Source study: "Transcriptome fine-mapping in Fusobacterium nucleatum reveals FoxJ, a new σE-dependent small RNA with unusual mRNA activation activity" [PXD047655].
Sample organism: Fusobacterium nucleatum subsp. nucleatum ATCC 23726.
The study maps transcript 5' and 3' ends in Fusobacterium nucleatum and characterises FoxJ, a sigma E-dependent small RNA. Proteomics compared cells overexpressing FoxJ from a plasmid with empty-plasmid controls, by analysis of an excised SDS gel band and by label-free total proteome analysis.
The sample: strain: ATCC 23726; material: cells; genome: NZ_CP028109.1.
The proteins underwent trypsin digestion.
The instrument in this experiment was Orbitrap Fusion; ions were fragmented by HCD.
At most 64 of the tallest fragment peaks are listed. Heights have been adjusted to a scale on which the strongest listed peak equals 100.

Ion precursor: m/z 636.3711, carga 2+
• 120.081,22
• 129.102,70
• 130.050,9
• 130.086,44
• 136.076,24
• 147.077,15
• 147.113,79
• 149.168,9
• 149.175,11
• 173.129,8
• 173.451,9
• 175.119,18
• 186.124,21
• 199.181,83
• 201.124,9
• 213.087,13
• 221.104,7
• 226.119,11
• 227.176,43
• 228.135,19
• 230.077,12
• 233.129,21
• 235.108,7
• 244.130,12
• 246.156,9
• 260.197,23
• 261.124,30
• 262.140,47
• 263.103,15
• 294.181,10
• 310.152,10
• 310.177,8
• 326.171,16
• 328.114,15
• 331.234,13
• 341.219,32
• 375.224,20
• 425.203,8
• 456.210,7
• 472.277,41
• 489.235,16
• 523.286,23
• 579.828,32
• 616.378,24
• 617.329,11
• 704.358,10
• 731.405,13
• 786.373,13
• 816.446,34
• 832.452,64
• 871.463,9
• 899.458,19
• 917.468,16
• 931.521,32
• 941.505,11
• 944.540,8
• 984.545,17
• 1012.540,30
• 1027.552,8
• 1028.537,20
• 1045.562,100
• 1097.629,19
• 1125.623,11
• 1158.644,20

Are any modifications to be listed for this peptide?
Nope.

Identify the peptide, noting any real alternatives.
- ILNVTDREAIK | confident, 99%

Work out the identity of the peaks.
1045.562 = y9 | 199.181 = a2 | 147.113 = y1 | 129.102 = y1-H2O | 832.452 = y7 | 130.086 = y1-NH3 | 227.176 = b2 | 931.521 = y8 | 341.219 = b3 | 579.828 = y10++ | 1012.540 = b9 | 616.378 = y5 | 260.197 = y2 | 523.286 = y9++ | 1028.537 = y9-NH3 | 1158.644 = y10 | 1097.629 = a10 | 228.135 = int LN | 984.545 = a9 | 731.405 = y6 | 331.234 = y3 | 1125.623 = b10 | 941.505 = b8 | 201.124 = int VT | 173.129 = int VT-CO | 1027.552 = y9-H2O

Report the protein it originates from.
3-oxoacyl-[acyl-carrier-protein] reductase (fabG, D5RE93), residues 57 to 67.